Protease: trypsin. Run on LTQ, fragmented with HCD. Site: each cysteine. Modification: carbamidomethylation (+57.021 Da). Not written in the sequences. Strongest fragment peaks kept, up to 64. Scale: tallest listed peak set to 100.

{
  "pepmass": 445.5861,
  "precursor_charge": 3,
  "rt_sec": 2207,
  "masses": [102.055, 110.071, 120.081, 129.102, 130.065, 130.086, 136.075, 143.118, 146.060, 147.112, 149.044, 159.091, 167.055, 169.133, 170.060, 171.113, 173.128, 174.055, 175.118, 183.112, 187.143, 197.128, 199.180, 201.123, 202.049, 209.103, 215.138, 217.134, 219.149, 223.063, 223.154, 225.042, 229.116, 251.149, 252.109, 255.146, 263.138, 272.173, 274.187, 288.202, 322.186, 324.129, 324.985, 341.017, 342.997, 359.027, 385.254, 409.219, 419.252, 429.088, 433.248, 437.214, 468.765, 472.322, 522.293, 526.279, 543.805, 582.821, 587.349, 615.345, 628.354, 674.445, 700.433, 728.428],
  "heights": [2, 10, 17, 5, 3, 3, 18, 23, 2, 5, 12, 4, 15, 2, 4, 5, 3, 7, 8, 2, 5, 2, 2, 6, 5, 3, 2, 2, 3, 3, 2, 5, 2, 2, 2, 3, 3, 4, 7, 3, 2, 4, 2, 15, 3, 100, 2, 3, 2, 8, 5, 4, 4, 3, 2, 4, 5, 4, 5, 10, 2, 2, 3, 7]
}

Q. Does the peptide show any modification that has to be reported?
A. No modification to report.

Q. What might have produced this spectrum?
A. GLIDAHITEIPR (confidence 99%)

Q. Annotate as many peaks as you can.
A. 102.055 (imm. E), 110.071 (imm. H), 143.118 (a2), 171.113 (b2), 175.118 (y1), 255.146 (y2-NH3), 272.173 (y2), 322.186 (int. AHI), 324.129 (int. DAH), 385.254 (y3), 433.248 (y7^2+), 437.214 (int. IDAH), 468.765 (y8^2+), 526.279 (y9^2+), 582.821 (y10^2+), 615.345 (y5), 728.428 (y6)

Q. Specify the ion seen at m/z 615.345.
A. That peak, m/z 615.345, is y5: the last 5 residues (TEIPR), charge 1+.

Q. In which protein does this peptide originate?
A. 1-aminocyclopropane-1-carboxylate oxidase homolog 6 (At1g04350, P93824), residues 24 to 35; number of other genes with the same peptide: 4.